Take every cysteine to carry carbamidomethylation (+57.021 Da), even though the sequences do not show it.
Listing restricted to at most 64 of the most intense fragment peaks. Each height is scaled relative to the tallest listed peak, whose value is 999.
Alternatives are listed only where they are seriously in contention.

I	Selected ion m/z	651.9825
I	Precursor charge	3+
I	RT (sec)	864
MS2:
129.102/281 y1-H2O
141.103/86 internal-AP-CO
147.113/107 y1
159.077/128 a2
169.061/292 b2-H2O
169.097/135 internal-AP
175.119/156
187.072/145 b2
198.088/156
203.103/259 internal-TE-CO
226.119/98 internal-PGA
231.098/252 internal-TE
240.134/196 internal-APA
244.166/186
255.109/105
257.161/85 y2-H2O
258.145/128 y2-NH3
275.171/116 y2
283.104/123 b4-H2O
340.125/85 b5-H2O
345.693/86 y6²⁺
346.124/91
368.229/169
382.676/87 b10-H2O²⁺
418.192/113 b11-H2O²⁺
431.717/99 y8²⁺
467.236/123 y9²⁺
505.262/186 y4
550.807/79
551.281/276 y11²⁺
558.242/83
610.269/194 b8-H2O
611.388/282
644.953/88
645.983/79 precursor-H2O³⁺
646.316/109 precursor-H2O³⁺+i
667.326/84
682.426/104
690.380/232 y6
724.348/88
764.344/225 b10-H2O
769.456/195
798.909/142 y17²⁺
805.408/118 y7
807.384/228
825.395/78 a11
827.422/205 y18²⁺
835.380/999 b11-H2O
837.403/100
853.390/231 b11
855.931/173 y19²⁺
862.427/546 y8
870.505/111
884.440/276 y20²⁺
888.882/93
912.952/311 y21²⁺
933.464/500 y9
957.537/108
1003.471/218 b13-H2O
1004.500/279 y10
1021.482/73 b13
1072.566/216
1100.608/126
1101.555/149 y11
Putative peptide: EGGGGGGRPGAPAAGDGKTEQK
Certainty: 99%
Elemental formula: C78H128N28O31 | Calculated monoisotopic mass: 1952.9300 Da | Mass error: -2.2 ppm | Intensity explained: 75% | Species: Homo sapiens | Observed mass: 1952.926 Da | Stretches of unproven order: G6-A11, G17-K18, T19-E20

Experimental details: Species sampled: Homo sapiens. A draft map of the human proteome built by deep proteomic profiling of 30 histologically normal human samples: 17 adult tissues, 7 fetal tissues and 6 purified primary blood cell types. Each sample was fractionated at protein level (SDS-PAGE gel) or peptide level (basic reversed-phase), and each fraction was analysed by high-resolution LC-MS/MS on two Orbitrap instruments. Conditions of this sample: clinical group: histologically normal; time: fetal; material: gut; extract: basic reversed-phase peptide fractionation; method: basic reversed-phase fractionation, LTQ Orbitrap Elite; fraction: 02. Acquired with HCD fragmentation.